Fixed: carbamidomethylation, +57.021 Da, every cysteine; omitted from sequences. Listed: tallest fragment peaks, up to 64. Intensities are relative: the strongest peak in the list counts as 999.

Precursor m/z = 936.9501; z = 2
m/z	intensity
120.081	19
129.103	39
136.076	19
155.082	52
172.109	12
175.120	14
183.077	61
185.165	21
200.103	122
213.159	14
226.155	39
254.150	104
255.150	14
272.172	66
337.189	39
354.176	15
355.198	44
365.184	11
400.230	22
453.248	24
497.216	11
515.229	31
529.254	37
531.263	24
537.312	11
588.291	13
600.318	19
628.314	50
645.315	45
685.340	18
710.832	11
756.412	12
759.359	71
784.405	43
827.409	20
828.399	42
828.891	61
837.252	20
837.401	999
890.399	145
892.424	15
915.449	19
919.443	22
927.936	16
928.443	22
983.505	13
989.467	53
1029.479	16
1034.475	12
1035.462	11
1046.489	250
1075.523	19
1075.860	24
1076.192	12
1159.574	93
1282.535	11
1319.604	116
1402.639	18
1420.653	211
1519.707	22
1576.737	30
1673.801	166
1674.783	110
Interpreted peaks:
175.120 y1 +R
272.172 y2 +P
400.230 y3 +Q
588.291 y5 +GM
645.315 y6 +G
759.359 y7 +N
890.399 y8 +M
989.467 y9 +V
1046.489 y10 +G
1159.574 y11 +L
1319.604 y12 +C
1420.653 y13 +T
710.832 y13^2
1519.707 y14 +V
1576.737 y15 +G
1673.801 y16 +P
837.401 y16^2
200.103 b2 +AQ
354.176 b4 +PG
453.248 b5 +V
827.409 b8 +TCL
983.505 b10 +GV
515.229 y10-17^2
1402.639 y13-18
828.399 y16-18^2
828.891 y16-17^2
892.424 y17-18^2
183.077 b2-17
172.109 a2
927.936 precursor-18^2
928.443 precursor-17^2
155.082 internal PG
254.150 internal PGV
355.198 internal PGVT
628.314 internal PGVTCL
Proposed peptides:
#1 AQPGVTCLGVMNGGMQPR [secure, 99%]
Molecular formula: C76H129N25O24S3
Theoretical neutral mass: 1871.8804 Da
Precursor mass error: +2.8 ppm
Bonds covered: 15 of 17
Order taken from the database: A1-Q2, G14-M15

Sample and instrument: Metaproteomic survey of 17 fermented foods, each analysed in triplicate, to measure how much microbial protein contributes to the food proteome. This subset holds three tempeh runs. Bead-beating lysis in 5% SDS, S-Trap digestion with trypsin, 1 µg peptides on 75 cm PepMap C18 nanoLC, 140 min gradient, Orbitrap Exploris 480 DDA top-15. Digestion protease: trypsin. Spectra were recorded on Orbitrap Exploris 480 using HCD fragmentation.